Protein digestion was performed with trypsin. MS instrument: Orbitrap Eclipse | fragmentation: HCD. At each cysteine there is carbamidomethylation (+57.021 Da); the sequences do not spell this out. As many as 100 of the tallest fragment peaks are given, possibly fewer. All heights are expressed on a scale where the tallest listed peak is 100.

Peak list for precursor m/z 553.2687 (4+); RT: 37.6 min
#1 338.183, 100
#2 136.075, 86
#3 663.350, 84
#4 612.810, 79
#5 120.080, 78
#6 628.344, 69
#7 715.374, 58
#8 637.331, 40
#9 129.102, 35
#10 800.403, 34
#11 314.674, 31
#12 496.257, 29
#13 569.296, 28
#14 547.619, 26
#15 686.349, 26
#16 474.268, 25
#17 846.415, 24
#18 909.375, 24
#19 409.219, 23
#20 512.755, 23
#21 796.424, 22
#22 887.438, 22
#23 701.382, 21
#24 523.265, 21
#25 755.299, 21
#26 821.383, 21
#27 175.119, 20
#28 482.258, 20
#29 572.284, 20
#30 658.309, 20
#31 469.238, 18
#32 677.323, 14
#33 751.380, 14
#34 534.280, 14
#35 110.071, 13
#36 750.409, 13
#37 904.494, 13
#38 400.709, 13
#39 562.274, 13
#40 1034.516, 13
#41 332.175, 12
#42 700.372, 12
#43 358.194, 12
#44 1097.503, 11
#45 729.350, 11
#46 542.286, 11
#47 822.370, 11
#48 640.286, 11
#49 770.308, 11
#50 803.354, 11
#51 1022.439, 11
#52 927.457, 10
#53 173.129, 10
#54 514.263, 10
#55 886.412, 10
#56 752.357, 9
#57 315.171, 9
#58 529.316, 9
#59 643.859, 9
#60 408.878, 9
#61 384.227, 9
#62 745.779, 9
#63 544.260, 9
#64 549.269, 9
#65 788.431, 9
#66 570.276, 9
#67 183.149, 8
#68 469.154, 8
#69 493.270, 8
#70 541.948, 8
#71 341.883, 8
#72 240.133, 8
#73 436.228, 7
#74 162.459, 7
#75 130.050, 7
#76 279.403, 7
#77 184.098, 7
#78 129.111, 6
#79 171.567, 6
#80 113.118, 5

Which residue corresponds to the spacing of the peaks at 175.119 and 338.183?
Gap of 163.064 observed, consistent with residue mass 163.063 for tyrosine (Y).

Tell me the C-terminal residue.
Arginine (R).

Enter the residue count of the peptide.
18 residues long.

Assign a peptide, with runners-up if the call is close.
ETKTSEYFSLSHHPLDYR (99%)

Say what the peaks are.
y2: 338.183
immonium Y: 136.075
y5: 663.350
y10(2+): 612.810
immonium F: 120.080
y6: 800.403
y9(2+): 569.296
y11(2+): 686.349
y8(2+): 512.755
b7-H2O: 821.383
y1: 175.119
b6-H2O: 658.309
y7(2+): 469.238
immonium H: 110.071
y6(2+): 400.709
y5(2+): 332.175
y10(3+): 408.878
y4-NH3: 549.269

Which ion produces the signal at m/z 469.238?
Ion y7(2+) is the peak at m/z 469.238: the last 7 residues (HHPLDYR), charge 2+.

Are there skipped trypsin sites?
Yes; the enzyme missed 1, after K3.

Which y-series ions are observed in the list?
y1, y2, y5, y6, y7, y8, y9, y10 and y11.